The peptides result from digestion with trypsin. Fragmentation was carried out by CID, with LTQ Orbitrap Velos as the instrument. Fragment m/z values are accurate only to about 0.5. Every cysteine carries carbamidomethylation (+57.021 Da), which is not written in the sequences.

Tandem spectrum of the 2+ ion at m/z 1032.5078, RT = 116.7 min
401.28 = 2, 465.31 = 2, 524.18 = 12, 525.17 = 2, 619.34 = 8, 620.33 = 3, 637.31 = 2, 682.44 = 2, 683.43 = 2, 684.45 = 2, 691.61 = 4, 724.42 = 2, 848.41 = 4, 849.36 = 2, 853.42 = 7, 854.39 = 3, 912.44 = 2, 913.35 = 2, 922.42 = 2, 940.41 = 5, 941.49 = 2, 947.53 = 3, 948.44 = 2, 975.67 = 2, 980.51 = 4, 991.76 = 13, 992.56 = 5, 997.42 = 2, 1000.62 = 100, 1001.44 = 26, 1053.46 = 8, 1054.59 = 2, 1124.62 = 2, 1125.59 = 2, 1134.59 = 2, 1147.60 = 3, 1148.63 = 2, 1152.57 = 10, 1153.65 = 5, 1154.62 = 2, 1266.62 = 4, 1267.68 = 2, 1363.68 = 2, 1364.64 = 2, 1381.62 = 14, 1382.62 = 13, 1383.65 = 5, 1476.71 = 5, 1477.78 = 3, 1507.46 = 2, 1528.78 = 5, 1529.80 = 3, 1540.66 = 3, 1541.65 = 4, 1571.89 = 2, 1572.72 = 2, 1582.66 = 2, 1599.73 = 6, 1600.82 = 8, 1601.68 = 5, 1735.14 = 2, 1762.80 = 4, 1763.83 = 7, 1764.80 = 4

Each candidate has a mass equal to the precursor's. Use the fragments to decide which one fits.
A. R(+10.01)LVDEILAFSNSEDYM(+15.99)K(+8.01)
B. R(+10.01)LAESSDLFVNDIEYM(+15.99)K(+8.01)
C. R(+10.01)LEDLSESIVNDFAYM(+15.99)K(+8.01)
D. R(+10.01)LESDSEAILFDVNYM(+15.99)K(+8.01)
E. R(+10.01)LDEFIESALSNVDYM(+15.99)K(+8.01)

C = R(+10.01)LEDLSESIVNDFAYM(+15.99)K(+8.01). Matched fragment ions of the b and y series: 6 for A, 3 for B, 18 for C, 8 for D and 7 for E.

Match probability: 0.99
Annotated peaks: 465.31 y3, 683.43 y5, 1540.66 y13, 524.18 b4, 637.31 b5, 724.42 b6, 853.42 b7, 940.41 b8, 1053.46 b9, 1152.57 b10, 1266.62 b11, 1381.62 b12, 1528.78 b13, 1599.73 b14, 1762.80 b15, 619.34 b5-H2O, 922.42 b8-H2O, 1134.59 b10-H2O, 1363.68 b12-H2O, 1364.64 b12-NH3, 1582.66 b14-NH3, 525.17 b4 M+1, 854.39 b7 M+1, 941.49 b8 M+1, 1054.59 b9 M+1, 1153.65 b10 M+1, 1267.68 b11 M+1, 1382.62 b12 M+1, 1529.80 b13 M+1, 1600.82 b14 M+1